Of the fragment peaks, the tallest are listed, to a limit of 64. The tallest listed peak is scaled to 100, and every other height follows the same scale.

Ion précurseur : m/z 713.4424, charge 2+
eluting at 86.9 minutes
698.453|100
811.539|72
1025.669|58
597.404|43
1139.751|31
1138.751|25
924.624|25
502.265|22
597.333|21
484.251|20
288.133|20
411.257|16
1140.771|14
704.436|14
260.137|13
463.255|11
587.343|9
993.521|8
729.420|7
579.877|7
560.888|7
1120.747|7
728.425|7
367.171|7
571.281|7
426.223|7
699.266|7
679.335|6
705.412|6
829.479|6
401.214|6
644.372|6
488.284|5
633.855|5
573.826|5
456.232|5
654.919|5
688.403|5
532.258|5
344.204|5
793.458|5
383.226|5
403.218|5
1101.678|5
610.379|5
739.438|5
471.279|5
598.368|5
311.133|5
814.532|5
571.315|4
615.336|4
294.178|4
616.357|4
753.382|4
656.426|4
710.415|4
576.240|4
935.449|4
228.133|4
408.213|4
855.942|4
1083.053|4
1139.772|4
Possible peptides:
1. TWLTLLTPVLIR (very strong, 99%)
Modified residues: none; Theoretical neutral mass: 1424.8755 Da; Precursor error: -3.7 ppm; Matched intensity: 67%; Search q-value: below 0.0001; From protein: Transmembrane protein 62 (TMEM62, Q0P6H9); Order taken from the database: T1-W2, P8-R12
Peak labels: 260.14 (a2), 288.13 (b2), 401.21 (b3), 411.26 (int LTPV), 484.25 (b4-H2O), 502.27 (b4), 597.33 (b5-H2O), 597.40 (y5), 698.45 (y6), 704.44 (p-H2O++), 710.42 (b6-H2O), 728.43 (b6), 811.54 (y7), 829.48 (b7), 924.62 (y8), 1025.67 (y9), 1120.75 (y10-H2O), 1138.75 (y10), 1139.75 (y10 M+1)

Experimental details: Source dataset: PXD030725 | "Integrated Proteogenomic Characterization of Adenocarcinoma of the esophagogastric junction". Origin (species): Homo sapiens. Sample details: material: esophagogastric junction tissue. Enzymatic digestion was performed using trypsin. Run on autoflex.